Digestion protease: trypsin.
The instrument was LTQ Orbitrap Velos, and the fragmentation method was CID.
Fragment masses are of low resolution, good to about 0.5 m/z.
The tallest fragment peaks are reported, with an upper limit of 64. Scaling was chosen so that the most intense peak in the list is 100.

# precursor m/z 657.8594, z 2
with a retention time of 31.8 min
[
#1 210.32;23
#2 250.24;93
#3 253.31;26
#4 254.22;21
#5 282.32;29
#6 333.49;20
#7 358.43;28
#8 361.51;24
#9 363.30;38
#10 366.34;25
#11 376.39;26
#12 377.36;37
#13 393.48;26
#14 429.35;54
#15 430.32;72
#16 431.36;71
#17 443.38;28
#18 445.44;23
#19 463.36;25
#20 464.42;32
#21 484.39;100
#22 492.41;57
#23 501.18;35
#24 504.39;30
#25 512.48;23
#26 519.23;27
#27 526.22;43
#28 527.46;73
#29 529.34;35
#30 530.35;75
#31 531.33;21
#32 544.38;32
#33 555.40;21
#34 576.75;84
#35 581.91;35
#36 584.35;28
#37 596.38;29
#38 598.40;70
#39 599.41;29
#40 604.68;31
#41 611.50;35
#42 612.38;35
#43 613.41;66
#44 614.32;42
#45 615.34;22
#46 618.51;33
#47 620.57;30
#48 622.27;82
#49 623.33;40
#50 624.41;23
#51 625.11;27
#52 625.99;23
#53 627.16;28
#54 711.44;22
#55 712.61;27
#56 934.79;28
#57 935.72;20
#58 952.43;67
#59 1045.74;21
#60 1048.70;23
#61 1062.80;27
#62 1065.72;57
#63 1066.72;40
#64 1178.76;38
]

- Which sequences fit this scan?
  HDQTTGALQLPK[+6.0201]
Estimated probability: 99%
Also possible: -

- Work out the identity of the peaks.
  y2 = 250.24, b2 = 253.31, y3 = 363.30, a5 = 555.40, y5 = 604.68, b7 = 711.44, y9 = 934.79, y9 isotope = 935.72, b9 = 952.43, y10 = 1062.80, b10 = 1065.72, b10 isotope = 1066.72

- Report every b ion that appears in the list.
  b2, b7, b9 and b10.